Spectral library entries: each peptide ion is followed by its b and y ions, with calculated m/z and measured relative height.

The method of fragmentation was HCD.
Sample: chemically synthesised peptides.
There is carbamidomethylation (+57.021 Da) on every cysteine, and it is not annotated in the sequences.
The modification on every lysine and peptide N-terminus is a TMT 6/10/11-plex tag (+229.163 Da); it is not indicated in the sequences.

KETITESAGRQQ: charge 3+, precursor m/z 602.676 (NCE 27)
147.076:41.8 "y1"
275.135:21.4 "y2"
294.218:11.2 "b1++"
358.739:54.1 "b2++"
409.263:60.2 "b3++"
465.805:100.0 "b4++"
488.258:22.4 "y4"
516.329:42.8 "b5++"
559.295:15.3 "y5"
580.850:82.7 "b6++"
624.366:46.9 "b7++"
646.327:66.3 "y6"
659.885:24.5 "b8++"
766.446:26.5 "b10++"
775.369:29.6 "y7"
876.417:42.8 "y8"
1090.549:19.4 "y10"

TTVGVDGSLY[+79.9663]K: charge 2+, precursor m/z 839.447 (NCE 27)
331.218:16.0 "b1"
376.276:12.0 "y1"
432.266:15.0 "b2"
531.334:29.0 "b3"
588.355:10.0 "b4"
619.305:9.0 "y2"
687.424:22.0 "b5"
732.389:6.0 "y3"
802.451:100.0 "b6"
819.422:5.0 "y4"
859.472:6.0 "b7"
876.443:93.0 "y5"
946.504:6.0 "b8"
991.470:18.0 "y6"
1059.588:6.0 "b9"
1090.538:4.0 "y7"
1147.560:25.0 "y8"
1246.628:5.0 "y9"
1347.676:9.0 "y10"

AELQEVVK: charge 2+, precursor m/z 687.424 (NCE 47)
301.207:47.0 "b1"
376.276:48.0 "y1"
430.250:100.0 "b2"
475.344:27.0 "y2"
543.334:36.0 "b3"
574.413:14.0 "y3"
671.393:45.0 "b4"
703.455:6.0 "y4"
800.435:47.0 "b5"
831.514:2.0 "y5"
899.504:13.0 "b6"

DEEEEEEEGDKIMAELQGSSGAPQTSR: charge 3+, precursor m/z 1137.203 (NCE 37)
175.119:45.5 "y1"
262.151:13.6 "y2"
345.197:81.8 "b1"
363.199:18.2 "y3"
474.240:50.0 "b2"
491.257:9.1 "y4"
588.310:100.0 "y5"
603.282:54.5 "b3"
659.347:13.6 "y6"
716.369:22.7 "y7"
732.325:45.5 "b4"
861.368:50.0 "b5"
889.404:72.7 "b11++"
890.433:45.5 "y9"
945.946:72.7 "b12++"
947.454:72.7 "y10"
990.410:40.9 "b6"
995.533:86.4 "y17++"
1011.467:54.5 "b13++"
1046.985:27.3 "b14++"
1075.513:45.5 "y11"
1081.557:27.3 "y19++"
1111.507:63.6 "b15++"
1119.453:31.8 "b7"
1146.079:13.6 "y20++"
1168.049:22.7 "b16++"
1188.597:40.9 "y12"
1210.600:9.1 "y21++"
1232.078:13.6 "b17++"
1248.495:27.3 "b8"
1317.639:27.3 "y13"
1339.642:9.1 "y23++"
1388.676:36.4 "y14"
1404.164:9.1 "y24++"
1420.544:59.1 "b10"
1519.717:22.7 "y15"
1618.245:9.1 "b26++"

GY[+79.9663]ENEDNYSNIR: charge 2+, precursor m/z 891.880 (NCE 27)
175.119:71.0 "y1"
287.192:12.0 "b1"
288.203:24.0 "y2"
402.246:11.0 "y3"
489.278:21.0 "y4"
530.221:11.0 "b2"
652.341:8.0 "y5"
659.264:20.0 "b3"
766.384:100.0 "y6"
773.307:12.0 "b4"
881.411:15.0 "y7"
902.349:19.0 "b5"
1010.454:6.0 "y8"
1017.376:59.0 "b6"
1124.497:4.0 "y9"
1131.419:7.0 "b7"
1294.483:4.0 "b8"
1496.569:6.0 "y11"

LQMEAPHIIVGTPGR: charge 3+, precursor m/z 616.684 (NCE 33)
175.119:7.0 "y1"
232.140:1.0 "y2"
329.193:6.0 "y3"
343.254:4.0 "b1"
430.241:1.0 "y4"
471.313:10.0 "b2"
475.283:4.0 "y9++"
487.262:28.0 "y5"
518.776:100.0 "b7++"
523.809:7.0 "y10++"
559.327:1.0 "y11++"
575.318:25.0 "b8++"
586.331:45.0 "y6"
602.353:9.0 "b3"
631.860:11.0 "b9++"
681.394:6.0 "b10++"
699.415:75.0 "y7"
731.396:33.0 "b4"
802.433:80.0 "b5"
812.499:39.0 "y8"
899.486:7.0 "b6"
949.558:10.0 "y9"
1036.545:5.0 "b7"
1046.611:5.0 "y10"

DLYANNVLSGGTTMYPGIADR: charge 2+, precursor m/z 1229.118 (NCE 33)
175.119:73.3 "y1"
345.197:80.0 "b1"
361.183:13.3 "y3"
458.281:66.7 "b2"
531.289:6.7 "y5"
621.345:86.7 "b3"
628.341:100.0 "y6"
692.382:53.3 "b4"
791.405:33.3 "y7"
806.425:40.0 "b5"
920.468:80.0 "b6"
922.445:20.0 "y8"
1019.536:73.3 "b7"
1023.493:13.3 "y9"
1124.541:6.7 "y10"
1132.620:53.3 "b8"
1181.562:6.7 "y11"
1219.652:20.0 "b9"
1238.583:33.3 "y12"
1325.615:60.0 "y13"
1434.743:6.7 "b12"
1438.699:60.0 "y14"
1537.768:13.3 "y15"
1651.811:13.3 "y16"
1829.894:13.3 "b15"
1836.891:6.7 "y18"